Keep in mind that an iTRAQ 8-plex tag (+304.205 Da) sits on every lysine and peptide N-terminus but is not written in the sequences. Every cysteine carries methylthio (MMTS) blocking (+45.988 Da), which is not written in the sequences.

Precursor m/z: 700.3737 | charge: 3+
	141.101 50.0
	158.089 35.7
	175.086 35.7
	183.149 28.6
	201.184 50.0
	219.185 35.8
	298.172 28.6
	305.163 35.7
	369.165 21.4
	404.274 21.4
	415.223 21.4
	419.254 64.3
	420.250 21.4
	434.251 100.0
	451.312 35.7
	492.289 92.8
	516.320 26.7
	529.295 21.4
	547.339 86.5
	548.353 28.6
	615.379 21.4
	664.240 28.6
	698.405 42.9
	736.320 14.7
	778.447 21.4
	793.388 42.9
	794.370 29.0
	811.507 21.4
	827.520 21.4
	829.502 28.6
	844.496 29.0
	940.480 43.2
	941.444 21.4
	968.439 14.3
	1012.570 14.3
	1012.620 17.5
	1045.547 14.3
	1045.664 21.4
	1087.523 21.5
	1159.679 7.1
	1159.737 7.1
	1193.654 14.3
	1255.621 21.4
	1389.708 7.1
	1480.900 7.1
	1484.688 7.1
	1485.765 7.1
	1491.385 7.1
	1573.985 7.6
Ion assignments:
434.251  b1
492.289  y4
547.339  b2
793.388  y7
305.163  y2-NH3
844.496  b5
1087.523  y9
1255.621  y11
1159.679  b8
Ranked matches:
- ELPLSPAFFGEDGIFR (confidence 90%)
Modifications: only the fixed ones; Theoretical neutral mass: 2098.1042 Da; Precursor mass error: -2.3 ppm; Backbone bonds with an ion: 7 of 15; Taxon: Homo sapiens; Measured neutral mass: 2098.099 Da; Order not fixed by the main ion series: P3-S5, P6-A7, G10-D12, G13-R16

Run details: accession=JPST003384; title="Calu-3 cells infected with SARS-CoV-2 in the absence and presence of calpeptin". Derived from Homo sapiens. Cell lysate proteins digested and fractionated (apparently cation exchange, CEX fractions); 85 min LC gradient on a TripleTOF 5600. Recorded for this sample: strain: Calu-3; material: cells. The protease here was trypsin. Mass spectrometer: TripleTOF 5600.